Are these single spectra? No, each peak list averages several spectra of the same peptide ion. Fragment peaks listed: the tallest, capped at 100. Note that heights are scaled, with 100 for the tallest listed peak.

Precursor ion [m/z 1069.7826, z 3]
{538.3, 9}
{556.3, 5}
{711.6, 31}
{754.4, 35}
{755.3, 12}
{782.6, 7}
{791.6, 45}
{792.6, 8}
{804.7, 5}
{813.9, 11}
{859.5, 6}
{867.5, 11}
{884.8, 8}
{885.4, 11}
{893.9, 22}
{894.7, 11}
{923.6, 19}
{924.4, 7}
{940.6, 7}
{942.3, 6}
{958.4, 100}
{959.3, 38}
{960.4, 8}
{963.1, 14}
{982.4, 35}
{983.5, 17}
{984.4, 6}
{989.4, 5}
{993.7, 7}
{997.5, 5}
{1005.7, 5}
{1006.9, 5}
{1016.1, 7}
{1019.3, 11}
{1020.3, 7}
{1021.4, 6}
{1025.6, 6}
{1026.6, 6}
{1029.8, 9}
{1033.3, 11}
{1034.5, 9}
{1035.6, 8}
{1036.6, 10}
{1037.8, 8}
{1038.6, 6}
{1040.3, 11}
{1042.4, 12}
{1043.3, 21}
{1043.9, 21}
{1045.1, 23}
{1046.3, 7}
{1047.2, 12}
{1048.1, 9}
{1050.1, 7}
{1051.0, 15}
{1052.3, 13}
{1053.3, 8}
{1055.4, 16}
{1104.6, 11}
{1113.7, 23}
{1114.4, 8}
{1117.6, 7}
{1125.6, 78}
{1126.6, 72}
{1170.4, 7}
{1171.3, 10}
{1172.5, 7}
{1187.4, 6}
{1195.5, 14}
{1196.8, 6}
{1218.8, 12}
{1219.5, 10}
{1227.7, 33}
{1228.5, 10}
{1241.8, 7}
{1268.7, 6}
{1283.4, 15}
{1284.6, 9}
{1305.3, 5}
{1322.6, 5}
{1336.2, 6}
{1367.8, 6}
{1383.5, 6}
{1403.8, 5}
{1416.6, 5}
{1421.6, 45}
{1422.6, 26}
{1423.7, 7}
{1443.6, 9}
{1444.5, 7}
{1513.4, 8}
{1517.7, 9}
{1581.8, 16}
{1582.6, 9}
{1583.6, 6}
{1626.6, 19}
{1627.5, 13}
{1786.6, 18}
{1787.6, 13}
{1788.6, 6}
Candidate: DDFDHDNVPDIDDIC[Carbamidomethyl]PENVDISETDFR - 0.99
Modifications: carbamidomethylation on C15
Residues whose order the peaks leave open: D1-V8, N18-V19, S22-E23, T24-D25, F26-R27
What each peak is: y4 538.3 | y6 754.4 | y7 867.5 | y8 982.4 | y10 1195.5 | y12 1421.6 | y12(2+) 711.6 | y13(2+) 791.6 | y16(2+) 963.1 | y17(2+) 1019.3 | y19(2+) 1125.6 | b8 958.4 | b9 1055.4 | b10 1170.4 | b11 1283.4 | b13 1513.4 | b14 1626.6 | b14(2+) 813.9 | b15 1786.6 | b15(2+) 893.9 | b16(2+) 942.3 | b17(2+) 1006.9 | b19(2+) 1113.7 | b20(2+) 1171.3 | b21(2+) 1227.7 | b25(2+) 1443.6 | b15-H2O(2+) 884.8 | b19-H2O(2+) 1104.6 | y6 iso1 755.3 | b8 iso1 959.3 | y8 iso1 983.5 | b11 iso1 1284.6 | y12 iso1 1422.6 | b14 iso1 1627.5 | b15 iso1 1787.6

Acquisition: Sample species: Rattus norvegicus. Note that fragmentation was by CID. MS2 resolution: low (0.5 m/z tolerance).